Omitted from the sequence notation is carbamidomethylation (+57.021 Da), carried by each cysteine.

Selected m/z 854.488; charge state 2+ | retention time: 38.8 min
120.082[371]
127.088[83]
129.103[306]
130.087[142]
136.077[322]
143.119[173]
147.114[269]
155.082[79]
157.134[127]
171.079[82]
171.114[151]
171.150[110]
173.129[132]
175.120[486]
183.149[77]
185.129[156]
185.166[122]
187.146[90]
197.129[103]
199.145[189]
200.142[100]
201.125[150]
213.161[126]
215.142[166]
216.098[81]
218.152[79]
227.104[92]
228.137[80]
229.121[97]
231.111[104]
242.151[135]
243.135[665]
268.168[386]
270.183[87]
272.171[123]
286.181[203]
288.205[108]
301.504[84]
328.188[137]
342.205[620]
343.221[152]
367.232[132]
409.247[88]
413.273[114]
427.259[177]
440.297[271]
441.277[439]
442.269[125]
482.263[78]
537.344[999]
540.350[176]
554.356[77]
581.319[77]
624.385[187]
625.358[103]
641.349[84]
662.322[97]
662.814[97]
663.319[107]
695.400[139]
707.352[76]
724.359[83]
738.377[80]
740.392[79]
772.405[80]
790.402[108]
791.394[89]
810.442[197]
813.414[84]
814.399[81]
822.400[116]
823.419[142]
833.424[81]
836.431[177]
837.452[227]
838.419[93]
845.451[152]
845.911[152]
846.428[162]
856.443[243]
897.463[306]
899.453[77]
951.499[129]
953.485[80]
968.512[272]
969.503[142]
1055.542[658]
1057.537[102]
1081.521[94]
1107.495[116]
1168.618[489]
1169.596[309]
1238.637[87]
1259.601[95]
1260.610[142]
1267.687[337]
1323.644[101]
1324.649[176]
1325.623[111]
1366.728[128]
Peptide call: IQ(+0.98)VVVLSASDASPPPVK
Confidence in the match: 0.98
Modifications: deamidation on Q2 | Formula: C77H130N18O25 | From protein: Basement membrane-specific heparan sulfate proteoglycan core protein (HSPG2, P98160) | Location: 2038-2054 | Measured neutral mass: 1706.961 Da
Labelled peaks: y5 537.344; b2 243.135; y11 1055.542; b3 342.205; y12 1168.618; b4 441.277; y13 1267.687; y1-H2O 129.103; y9 897.463; y10 968.512; y4 440.297; y1 147.114; y8 810.442; y6 624.385; int(Q(+0.98)VVV) 427.259; b5 540.350; a2 215.142; y1-NH3 130.087; int(Q(+0.98)VV) 328.188; y10-NH3 951.499; y13-H2O++ 625.358

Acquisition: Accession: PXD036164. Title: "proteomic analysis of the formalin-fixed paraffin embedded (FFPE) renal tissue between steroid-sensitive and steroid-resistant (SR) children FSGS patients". Sample organism: Homo sapiens. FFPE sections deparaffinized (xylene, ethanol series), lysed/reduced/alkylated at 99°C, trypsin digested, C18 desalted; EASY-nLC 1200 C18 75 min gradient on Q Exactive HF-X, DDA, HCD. enzyme=trypsin. Note that fragmentation was by HCD.